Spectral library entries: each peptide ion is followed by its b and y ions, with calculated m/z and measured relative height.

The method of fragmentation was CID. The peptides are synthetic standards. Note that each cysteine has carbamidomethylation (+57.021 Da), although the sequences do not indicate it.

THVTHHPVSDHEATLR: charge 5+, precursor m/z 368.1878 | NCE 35
175.119 180 y1
195.129 67 y3 2+
220.119 20 b4 2+
230.648 21 y4 2+
238.454 44 b6 3+
239.114 146 b2
270.805 11 b7 3+
281.144 16 y7 3+
288.203 441 y2
288.648 441 b5 2+
303.828 179 b8 3+
310.154 34 y8 3+
338.182 227 b3
343.177 296 y9 3+
357.178 699 b6 2+
363.698 16 y6 2+
371.181 7 b10 3+
375.528 977 y10 3+
389.251 435 y3
405.704 48 b7 2+
416.867 500 b11 3+
421.212 145 y7 2+
421.214 145 y11 3+
439.230 20 b4
455.238 37 b8 2+
460.288 757 y4
464.728 999 y8 2+
466.901 313 y12 3+
483.560 82 b13 3+
498.754 12 b9 2+
500.583 35 y13 3+
514.262 207 y9 2+
517.243 39 b14 3+
533.606 20 y14 3+
554.938 3 b15 3+
556.268 365 b10 2+
562.788 140 y10 2+
576.289 229 b5
579.292 7 y15 3+
589.330 171 y5
624.797 30 b11 2+
713.348 31 b6
726.389 7 y6
775.361 7 b14 2+
841.416 3 y7
928.448 4 y8
996.501 1 b9
1111.528 1 b10

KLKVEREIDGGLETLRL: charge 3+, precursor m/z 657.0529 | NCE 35
201.147 2 y3 2+
235.178 1 b4 2+
242.186 48 b2
288.203 16 y2
316.192 3 y5 2+
370.281 21 b3
377.750 11 b6 2+
401.245 21 y7 2+
401.287 21 y3
442.272 38 b7 2+
469.350 41 b4
487.269 8 y9 2+
498.814 88 b8 2+
502.335 99 y4
556.327 427 b9 2+
584.838 46 b10 2+
598.392 26 b5
613.349 237 b11 2+
631.377 138 y5
669.891 72 b12 2+
686.383 50 y12 2+
734.412 82 b13 2+
744.461 46 y6
750.904 197 y13 2+
754.493 4 b6
800.439 501 y14 2+
801.483 138 y7
841.478 106 b15 2+
858.504 444 y8
864.486 999 y15 2+
883.536 9 b7
919.528 140 b16 2+
921.028 883 y16 2+
973.531 71 y9
996.620 9 b8
1086.615 13 y10
1111.647 8 b9
1168.668 1 b10
1215.658 6 y11
1225.690 8 b11

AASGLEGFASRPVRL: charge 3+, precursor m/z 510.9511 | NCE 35
143.081 1 b2
194.139 1 y3 2+
230.114 27 b3
242.666 6 y4 2+
287.135 8 b4
288.203 4 y2
320.716 24 y5 2+
364.232 34 y6 2+
387.271 9 y3
400.219 139 b5
473.285 42 y8 2+
484.324 151 y4
501.796 172 y9 2+
524.265 136 b11 2+
529.262 37 b6
566.317 525 y10 2+
586.283 9 b7
622.325 1 b13 2+
622.859 131 y11 2+
640.425 2 y5
651.370 251 y12 2+
694.886 999 y13 2+
700.376 72 b14 2+
727.457 1 y6
730.404 59 y14 2+
733.352 10 b8
798.494 1 y7
804.389 8 b9
891.421 7 b10
1047.522 1 b11

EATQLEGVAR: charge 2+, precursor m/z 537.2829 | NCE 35
175.119 85 y1
201.087 27 b2
246.156 583 y2
266.148 21 y5 2+
302.135 24 b3
322.690 1 y6 2+
345.224 93 y3
386.719 81 y7 2+
402.246 999 y4
430.193 42 b4
437.243 406 y8 2+
472.762 29 y9 2+
531.289 392 y5
543.277 56 b5
644.373 599 y6
672.320 97 b6
729.341 15 b7
772.431 112 y7
828.410 97 b8
873.479 98 y8
899.447 33 b9
944.516 2 y9

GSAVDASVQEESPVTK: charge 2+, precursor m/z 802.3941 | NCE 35
248.160 70 y2
315.166 63 b4
347.229 16 y3
430.193 71 b5
444.282 662 y4
459.232 2 y8 2+
501.230 126 b6
531.314 579 y5
552.283 27 y10 2+
588.262 141 b7
645.315 21 y12 2+
660.356 270 y6
687.331 229 b8
694.849 128 y13 2+
730.367 47 y14 2+
773.883 26 y15 2+
789.399 443 y7
815.389 77 b9
917.457 999 y8
944.432 154 b10
1016.526 423 y9
1073.475 400 b11
1103.558 702 y10
1160.507 553 b12
1174.595 352 y11
1257.559 7 b13
1289.622 553 y12
1356.628 164 b14
1388.690 27 y13
1457.675 176 b15
1459.728 12 y14

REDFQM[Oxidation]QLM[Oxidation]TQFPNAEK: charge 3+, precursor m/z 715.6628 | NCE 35
201.093 1 b3 2+
231.121 16 y4 2+
276.155 163 y2
286.151 22 b2
338.656 18 b5 2+
347.193 47 y3
353.182 14 y6 2+
401.178 51 b3
412.174 183 b6 2+
417.211 26 y7 2+
461.235 40 y4
467.735 80 y8 2+
476.203 231 b7 2+
532.745 626 b8 2+
541.253 173 y9 2+
548.246 84 b4
558.288 859 y5
597.795 219 y10 2+
606.263 627 b9 2+
656.787 242 b10 2+
676.305 223 b5
705.357 796 y6
735.342 84 y12 2+
794.350 999 b12 2+
799.371 42 y13 2+
823.340 110 b6
833.415 180 y7
842.877 24 b13 2+
899.898 52 b14 2+
930.419 25 y15 2+
934.463 429 y8
935.417 506 b15 2+
951.399 258 b7
994.940 24 y16 2+
999.938 354 b16 2+
1064.483 365 b8
1081.498 378 y9
1194.582 49 y10
1211.518 76 b9
1312.566 21 b10
1322.641 5 y11
1440.625 13 b11
1587.693 5 b12

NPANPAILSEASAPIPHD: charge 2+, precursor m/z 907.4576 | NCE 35
271.104 13 y2
283.140 62 b3
368.156 315 y3
397.183 231 b4
481.241 15 y4
494.236 8 b5
512.241 2 y10 2+
565.273 44 b6
578.293 412 y5
625.325 5 y12 2+
649.330 331 y6
660.843 17 y13 2+
678.357 149 b7
709.370 46 y14 2+
736.362 163 y7
766.391 27 y15 2+
791.441 172 b8
807.400 177 y8
840.939 113 b17 2+
850.436 254 y17 2+
878.473 45 b9
936.442 134 y9
1007.516 63 b10
1023.474 473 y10
1078.553 94 b11
1136.558 545 y11
1165.585 167 b12
1236.622 202 b13
1249.642 122 y12
1320.679 40 y13
1333.675 14 b14
1417.732 999 y14
1446.759 100 b15
1531.775 254 y15
1543.812 5 b16
1602.812 16 y16

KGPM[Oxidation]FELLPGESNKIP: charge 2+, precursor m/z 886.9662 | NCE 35
357.250 2 y3
421.224 3 y8 2+
430.212 9 b4
471.293 6 y4
558.325 10 y5
577.280 6 b5
598.830 17 y11 2+
608.308 18 b11 2+
672.364 14 y12 2+
706.323 30 b6
744.389 36 y7
745.882 5 y13 2+
772.893 141 b14 2+
794.408 38 y14 2+
819.407 39 b7
822.919 79 y15 2+
829.435 999 b15 2+
841.441 109 y8
932.491 148 b8
954.525 13 y9
1029.544 25 b9
1067.609 18 y10
1086.565 9 b10
1196.652 4 y11
1215.608 30 b11
1302.640 11 b12
1343.721 2 y12
1416.683 13 b13
1544.778 3 b14
1657.862 8 b15